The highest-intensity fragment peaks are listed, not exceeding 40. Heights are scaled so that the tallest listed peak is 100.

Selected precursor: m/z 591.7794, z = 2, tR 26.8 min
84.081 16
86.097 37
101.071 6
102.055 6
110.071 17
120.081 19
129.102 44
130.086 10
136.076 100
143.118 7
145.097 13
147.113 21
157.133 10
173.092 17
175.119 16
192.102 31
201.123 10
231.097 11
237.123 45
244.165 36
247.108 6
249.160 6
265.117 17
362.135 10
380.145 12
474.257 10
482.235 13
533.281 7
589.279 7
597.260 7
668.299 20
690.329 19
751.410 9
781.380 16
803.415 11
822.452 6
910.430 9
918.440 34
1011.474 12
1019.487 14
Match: YTDLTDTEPK
Match confidence: secure
Formula: C51H79N11O21
Explained intensity: 65%
Bonds covered: 8 of 9
Measured neutral mass: 1181.544 Da
Residues the ladder does not order: T7-E8
Annotated peaks: 147.113 (y1), 244.165 (y2), 474.257 (y4), 589.279 (y5), 690.329 (y6), 803.415 (y7), 918.440 (y8), 1019.487 (y9), 265.117 (b2), 380.145 (b3), 129.102 (y1-H2O), 130.086 (y1-NH3), 247.108 (b2-H2O), 362.135 (b3-H2O), 237.123 (a2), 231.097 (int. TE), 84.081 (immonium K-NH3), 86.097 (immonium L/I), 102.055 (immonium E), 136.076 (immonium Y)

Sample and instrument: enzyme=trypsin.